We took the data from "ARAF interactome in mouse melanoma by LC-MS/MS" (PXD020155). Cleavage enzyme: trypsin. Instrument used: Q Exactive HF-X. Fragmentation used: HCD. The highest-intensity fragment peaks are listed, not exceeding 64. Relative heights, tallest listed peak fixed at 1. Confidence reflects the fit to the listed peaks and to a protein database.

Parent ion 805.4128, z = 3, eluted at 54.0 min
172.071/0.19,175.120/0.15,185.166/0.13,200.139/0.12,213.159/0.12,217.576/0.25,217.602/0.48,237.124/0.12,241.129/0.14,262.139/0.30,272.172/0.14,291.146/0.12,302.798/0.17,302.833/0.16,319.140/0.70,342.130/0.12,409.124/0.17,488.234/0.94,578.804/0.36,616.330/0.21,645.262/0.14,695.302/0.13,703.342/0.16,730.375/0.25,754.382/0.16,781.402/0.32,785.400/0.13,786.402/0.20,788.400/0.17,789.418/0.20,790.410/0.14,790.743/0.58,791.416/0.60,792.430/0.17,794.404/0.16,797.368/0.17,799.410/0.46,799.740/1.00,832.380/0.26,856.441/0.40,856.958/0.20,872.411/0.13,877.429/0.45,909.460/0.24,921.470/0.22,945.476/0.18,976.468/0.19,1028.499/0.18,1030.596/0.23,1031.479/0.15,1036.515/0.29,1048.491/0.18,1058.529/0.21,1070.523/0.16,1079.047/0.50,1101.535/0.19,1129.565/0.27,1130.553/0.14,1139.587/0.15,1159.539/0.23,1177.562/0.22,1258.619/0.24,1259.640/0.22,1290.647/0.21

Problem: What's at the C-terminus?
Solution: Arginine [R].

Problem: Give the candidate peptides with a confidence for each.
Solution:
#1 TRTSQEELLAEMVQGQNRAPR (0.99)

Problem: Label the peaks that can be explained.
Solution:
y1	175.120
b2-NH3	241.129
y2	272.172
y10 2+	578.804
b6	703.342
y7-NH3	781.402
precursor-H2O 3+	799.410
precursor-NH3 3+	799.740
b7	832.380
y15 2+	856.441
y8-NH3	909.460
b8	945.476
y17-NH3 2+	976.468
y18 2+	1028.499
b18 2+	1036.515
b9	1058.529
y19-NH3 2+	1070.523
y19 2+	1079.047
b10	1129.565
y10-NH3	1139.587
b11	1258.619

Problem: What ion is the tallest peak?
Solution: Assignment for m/z 799.740: precursor-NH3 3+, i.e. the whole peptide after loss of ammonia.

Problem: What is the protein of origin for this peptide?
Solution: Zinc finger CCCH domain-containing protein 14 (Zc3h14, Q8BJ05), residues 387 to 407.

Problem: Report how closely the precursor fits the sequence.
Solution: Theoretical m/z 805.4117; mass error +1.4 ppm.

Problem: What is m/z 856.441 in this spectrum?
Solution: m/z 856.441 is labelled y15 2+, which refers to the last 15 residues (ELLAEMVQGQNRAPR), charge 2+.